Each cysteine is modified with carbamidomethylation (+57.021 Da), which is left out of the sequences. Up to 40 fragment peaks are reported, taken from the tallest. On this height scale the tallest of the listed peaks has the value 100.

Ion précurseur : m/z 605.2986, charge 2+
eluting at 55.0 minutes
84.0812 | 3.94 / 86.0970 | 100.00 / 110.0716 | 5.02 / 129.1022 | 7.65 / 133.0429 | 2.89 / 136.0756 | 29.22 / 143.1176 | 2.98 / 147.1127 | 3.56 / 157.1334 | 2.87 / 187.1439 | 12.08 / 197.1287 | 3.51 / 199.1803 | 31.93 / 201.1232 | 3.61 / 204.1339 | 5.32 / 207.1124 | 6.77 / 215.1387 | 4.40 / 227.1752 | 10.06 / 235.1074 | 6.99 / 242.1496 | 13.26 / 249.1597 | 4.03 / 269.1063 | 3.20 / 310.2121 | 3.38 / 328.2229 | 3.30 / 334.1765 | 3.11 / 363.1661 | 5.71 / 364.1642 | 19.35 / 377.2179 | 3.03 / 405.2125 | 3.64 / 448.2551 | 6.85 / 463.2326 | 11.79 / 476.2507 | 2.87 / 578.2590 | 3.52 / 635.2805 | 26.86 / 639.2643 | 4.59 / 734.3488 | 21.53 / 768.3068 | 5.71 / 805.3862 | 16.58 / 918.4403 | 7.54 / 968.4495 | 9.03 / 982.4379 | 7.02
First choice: AGIYAVGDVCGK - very high
Chemical formula: C52H84N14O17S
Calculated monoisotopic mass: 1208.5860 Da
Precursor mass error: -2.7 ppm
Backbone bonds with an ion: 9 of 11
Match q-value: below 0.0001
Fragment assignments:
147.1127: y1
204.1339: y2
364.1642: y3
463.2326: y4
578.2590: y5
635.2805: y6
734.3488: y7
805.3862: y8
968.4495: y9
242.1496: b3
405.2125: b4
476.2507: b5
129.1022: y1-H2O
377.2179: a4
448.2551: a5
207.1124: int. YA-CO
235.1074: int. YA
334.1765: int. GIY
84.0812: immonium K-NH3
86.0970: immonium L/I
133.0429: immonium C(cam)
136.0756: immonium Y

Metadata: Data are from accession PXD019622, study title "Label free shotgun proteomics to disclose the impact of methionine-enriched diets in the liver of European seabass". Origin (species): Dicentrarchus labrax. The peptides come from proteins digested with trypsin. These spectra were measured on Q Exactive.